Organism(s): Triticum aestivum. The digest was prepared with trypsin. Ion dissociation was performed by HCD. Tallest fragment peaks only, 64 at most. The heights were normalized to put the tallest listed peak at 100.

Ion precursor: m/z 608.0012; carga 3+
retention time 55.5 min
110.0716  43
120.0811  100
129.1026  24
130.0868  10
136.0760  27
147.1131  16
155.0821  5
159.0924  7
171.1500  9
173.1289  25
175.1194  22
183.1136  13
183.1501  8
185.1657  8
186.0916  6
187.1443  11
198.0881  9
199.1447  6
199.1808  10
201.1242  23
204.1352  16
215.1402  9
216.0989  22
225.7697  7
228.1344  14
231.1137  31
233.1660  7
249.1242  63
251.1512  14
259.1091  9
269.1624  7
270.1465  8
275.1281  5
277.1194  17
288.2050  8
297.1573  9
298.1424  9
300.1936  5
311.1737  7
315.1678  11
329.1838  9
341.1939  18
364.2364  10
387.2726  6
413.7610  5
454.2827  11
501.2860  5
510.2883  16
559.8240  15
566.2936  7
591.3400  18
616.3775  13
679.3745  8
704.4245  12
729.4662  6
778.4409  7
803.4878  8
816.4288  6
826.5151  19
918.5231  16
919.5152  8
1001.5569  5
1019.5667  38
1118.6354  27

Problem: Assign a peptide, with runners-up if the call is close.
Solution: EFLNTVVTDVLHLHGK
How sure: 99%

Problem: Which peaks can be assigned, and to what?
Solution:
* 147.1131 = y1
* 204.1352 = y2
* 341.1939 = y3
* 454.2827 = y4
* 591.3400 = y5
* 704.4245 = y6
* 803.4878 = y7
* 918.5231 = y8
* 1019.5667 = y9
* 510.2883 = y9(2+)
* 1118.6354 = y10
* 559.8240 = y10(2+)
* 277.1194 = b2
* 129.1026 = y1-H2O
* 130.0868 = y1-NH3
* 1001.5569 = y9-H2O
* 501.2860 = y9-H2O(2+)
* 259.1091 = b2-H2O
* 249.1242 = a2
* 171.1500 = internal VV-CO
* 173.1289 = internal TV-CO
* 183.1136 = internal TV-H2O
* 198.0881 = internal NT-H2O
* 199.1447 = internal VV
* 201.1242 = internal TV
* 216.0989 = internal NT
* 228.1344 = internal LN
* 251.1512 = internal LH
* 297.1573 = internal NTV-H2O
* 300.1936 = internal TVV
* 311.1737 = internal LNT-H2O
* 315.1678 = internal NTV
* 329.1838 = internal LNT
* 364.2364 = internal LHL
* 110.0716 = imm H
* 120.0811 = imm F